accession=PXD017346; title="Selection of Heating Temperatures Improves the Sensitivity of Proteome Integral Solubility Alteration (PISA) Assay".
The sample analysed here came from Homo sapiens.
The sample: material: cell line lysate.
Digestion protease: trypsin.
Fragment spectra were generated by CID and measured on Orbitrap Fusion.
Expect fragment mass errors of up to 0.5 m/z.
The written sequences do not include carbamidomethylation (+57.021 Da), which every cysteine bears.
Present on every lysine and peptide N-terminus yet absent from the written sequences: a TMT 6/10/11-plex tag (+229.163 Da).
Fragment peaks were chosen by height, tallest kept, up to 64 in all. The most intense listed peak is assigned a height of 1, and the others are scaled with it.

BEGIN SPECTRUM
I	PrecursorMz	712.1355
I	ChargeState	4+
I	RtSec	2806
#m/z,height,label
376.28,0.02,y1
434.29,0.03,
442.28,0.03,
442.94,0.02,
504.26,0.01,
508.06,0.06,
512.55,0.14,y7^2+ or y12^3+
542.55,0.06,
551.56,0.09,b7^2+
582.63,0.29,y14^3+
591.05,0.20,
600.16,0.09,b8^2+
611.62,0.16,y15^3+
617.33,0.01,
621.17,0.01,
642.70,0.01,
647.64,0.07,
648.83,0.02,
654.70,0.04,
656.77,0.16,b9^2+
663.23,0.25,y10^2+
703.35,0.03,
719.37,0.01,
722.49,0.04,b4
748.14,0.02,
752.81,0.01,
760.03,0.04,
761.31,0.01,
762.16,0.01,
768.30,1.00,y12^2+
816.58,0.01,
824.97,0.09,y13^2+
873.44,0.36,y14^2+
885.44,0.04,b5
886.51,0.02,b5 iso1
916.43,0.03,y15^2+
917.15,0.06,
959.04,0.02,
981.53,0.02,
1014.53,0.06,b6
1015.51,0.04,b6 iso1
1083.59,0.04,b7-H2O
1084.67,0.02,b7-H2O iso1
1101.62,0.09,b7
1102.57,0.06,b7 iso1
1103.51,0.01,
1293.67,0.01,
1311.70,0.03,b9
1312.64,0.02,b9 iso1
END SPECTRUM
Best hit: VYETYESPLPIPFGQDHGPLK [99%]
Modified residues: only the fixed ones | Molecular formula: C128[13C]8H203N27[15N]2O37 | Calculated mass: 2844.5104 Da | Error: +0.9 ppm | Share of listed intensity explained: 79% | Bonds covered: 8 of 20 | From protein: tRNA-splicing endonuclease subunit Sen2 (TSEN2, Q8NCE0) | Precursor neutral mass: 2844.513 Da | Residues whose order the peaks leave open: V1-T4, P10-I11, P12-L20